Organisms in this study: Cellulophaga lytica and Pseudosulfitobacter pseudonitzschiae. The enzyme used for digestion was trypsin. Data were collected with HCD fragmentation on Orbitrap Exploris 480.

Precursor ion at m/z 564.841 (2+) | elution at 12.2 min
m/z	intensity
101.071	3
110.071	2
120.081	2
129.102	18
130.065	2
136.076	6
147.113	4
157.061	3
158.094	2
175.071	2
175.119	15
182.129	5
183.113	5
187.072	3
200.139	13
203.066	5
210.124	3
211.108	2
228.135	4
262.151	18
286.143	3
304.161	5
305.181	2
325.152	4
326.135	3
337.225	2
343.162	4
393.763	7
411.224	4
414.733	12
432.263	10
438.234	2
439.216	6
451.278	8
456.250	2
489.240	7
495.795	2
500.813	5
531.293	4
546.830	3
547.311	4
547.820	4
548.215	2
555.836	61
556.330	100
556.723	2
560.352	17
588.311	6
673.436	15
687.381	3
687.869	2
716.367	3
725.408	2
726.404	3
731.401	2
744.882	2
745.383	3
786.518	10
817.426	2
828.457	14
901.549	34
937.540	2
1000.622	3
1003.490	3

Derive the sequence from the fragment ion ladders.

Taking the precursor at m/z 564.841 with its charge of 2+, we get a neutral mass of 1127.667 Da.

y fragments, read from the C-terminus, starting with one water and one proton (19.018):
y1 175.119: +156.101 = R
y2 304.161: +129.042 = E
y3 432.263: +128.102 = K
y4 560.352: +128.089 = K
y5 673.436: +113.084 = L/I
y6 786.518: +113.082 = L/I
y7 901.549: +115.031 = D
y8 1000.622: +99.073 = V
Subtracting the last y ion from MH+: 128.05 = Q

b ions in order from the N-terminus, measured from a proton (1.007):
b2 228.135: +227.128 = a gap (could be A + R, or L/I + N, or Q + V, in either order)
b3 343.162: +115.027 = D
b4 456.250: +113.088 = L/I

Matched peptide: QVDLLKKER. Calculated mass: 1127.666 Da. Note that the steps do not separate L from I.

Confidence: 0.99
Annotation: 175.119: y1; 304.161: y2; 432.263: y3; 560.352: y4; 673.436: y5; 337.225: y5^2; 786.518: y6; 393.763: y6^2; 901.549: y7; 451.278: y7^2; 1000.622: y8; 500.813: y8^2; 228.135: b2; 343.162: b3; 456.250: b4; 158.094: y1-NH3; 210.124: b2-H2O; 211.108: b2-NH3; 325.152: b3-H2O; 326.135: b3-NH3; 438.234: b4-H2O; 439.216: b4-NH3; 937.540: b8-NH3; 101.071: a1; 200.139: a2; 555.836: precursor-H2O^2; 556.330: precursor-NH3^2